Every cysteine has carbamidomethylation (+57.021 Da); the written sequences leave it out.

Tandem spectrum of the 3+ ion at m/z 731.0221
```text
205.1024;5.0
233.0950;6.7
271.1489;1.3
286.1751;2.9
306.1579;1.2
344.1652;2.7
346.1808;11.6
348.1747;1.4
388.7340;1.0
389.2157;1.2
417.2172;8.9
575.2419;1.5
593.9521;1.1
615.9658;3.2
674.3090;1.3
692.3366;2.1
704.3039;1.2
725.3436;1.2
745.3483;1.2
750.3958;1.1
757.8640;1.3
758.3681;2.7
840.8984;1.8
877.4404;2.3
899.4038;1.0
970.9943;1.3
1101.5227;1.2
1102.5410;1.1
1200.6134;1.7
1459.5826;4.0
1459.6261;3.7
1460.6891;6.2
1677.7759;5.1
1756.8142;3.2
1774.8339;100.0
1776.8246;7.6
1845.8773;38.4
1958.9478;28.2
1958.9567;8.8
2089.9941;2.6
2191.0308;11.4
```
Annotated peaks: y2 +MR at 306.1579, y7 at 877.4404, y9 +SH at 1101.5227, y10 +V at 1200.6134, y13^2 +DQA at 757.8640, y14 +Y at 1677.7759, y15 +P at 1774.8339, y16 +A at 1845.8773, y16^3 at 615.9658, y17 +I at 1958.9567, y18 +M at 2089.9941, b2 +TM at 233.0950, b3 +I at 346.1808, b4 +A at 417.2172, y15-18 at 1756.8142, a2 at 205.1024, parent-17^3 at 725.3436, parent at 2191.0308, int. PYDQA at 575.2419, int. PYDQAV at 674.3090
Proposed sequence: TMIAPYDQAVSHEETIVMR (confidence 0.99)
Modifications: none; Molecular formula: C94H151N25O31S2; Monoisotopic mass: 2190.0449 Da; Precursor mass error: -0.2 ppm; Explained intensity: 74%; Cleavages seen: 10 of 18; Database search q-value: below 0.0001; Organism: Akkermansia muciniphila; Measured neutral mass: 2190.044 Da

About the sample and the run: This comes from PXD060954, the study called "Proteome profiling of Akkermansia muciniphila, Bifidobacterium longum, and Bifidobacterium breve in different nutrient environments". Organism(s): Akkermansia muciniphila ATCC BAA-835. Experimental condition: strain: ATCC BAA-835; treatment: monoculture; medium: BHI base medium; material: cell pellet; time: 24 h. Enzyme used for proteolysis: trypsin. MS instrument: timsTOF Pro.